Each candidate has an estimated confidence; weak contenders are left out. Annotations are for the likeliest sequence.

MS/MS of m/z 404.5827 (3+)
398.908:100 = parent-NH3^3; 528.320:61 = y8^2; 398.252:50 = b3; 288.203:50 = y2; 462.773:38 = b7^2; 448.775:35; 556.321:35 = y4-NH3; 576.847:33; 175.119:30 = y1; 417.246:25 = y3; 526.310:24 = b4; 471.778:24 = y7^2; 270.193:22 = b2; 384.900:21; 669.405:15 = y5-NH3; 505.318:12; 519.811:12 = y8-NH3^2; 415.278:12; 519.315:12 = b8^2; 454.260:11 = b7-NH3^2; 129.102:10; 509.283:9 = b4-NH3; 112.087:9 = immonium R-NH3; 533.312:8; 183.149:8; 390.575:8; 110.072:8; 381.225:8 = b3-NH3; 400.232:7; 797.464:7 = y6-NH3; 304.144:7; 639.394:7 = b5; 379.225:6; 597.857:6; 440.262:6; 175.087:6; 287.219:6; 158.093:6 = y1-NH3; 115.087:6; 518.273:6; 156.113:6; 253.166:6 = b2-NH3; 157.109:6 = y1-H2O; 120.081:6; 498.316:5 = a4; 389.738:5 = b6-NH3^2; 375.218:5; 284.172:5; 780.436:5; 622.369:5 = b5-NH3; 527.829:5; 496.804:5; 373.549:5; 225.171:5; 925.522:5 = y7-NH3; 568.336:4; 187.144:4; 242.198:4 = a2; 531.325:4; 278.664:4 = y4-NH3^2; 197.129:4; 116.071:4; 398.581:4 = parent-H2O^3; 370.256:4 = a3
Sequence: RLQQLRELR - 99%
Molecular formula: C51H94N20O14
Precursor error: +0.4 ppm
Explained intensity: 68%
Bond coverage: 8 of 8
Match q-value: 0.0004
Protein match: NADH dehydrogenase [ubiquinone] 1 beta subcomplex subunit 6 (NDUFB6, O95139)
Location: 11-19
Taxon: Homo sapiens
Observed mass: 1210.726 Da
Order taken from the database: none

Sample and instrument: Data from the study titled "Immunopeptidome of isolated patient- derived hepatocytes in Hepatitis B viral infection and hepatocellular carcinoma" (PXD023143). Sample source (organism): Homo sapiens. Conditions of this sample: extract: HLA-I bound peptides (immunoprecipitation). Peptides analyzed as is, no protease digest. Instrument used: Orbitrap Fusion Lumos. Fragmentation used: HCD.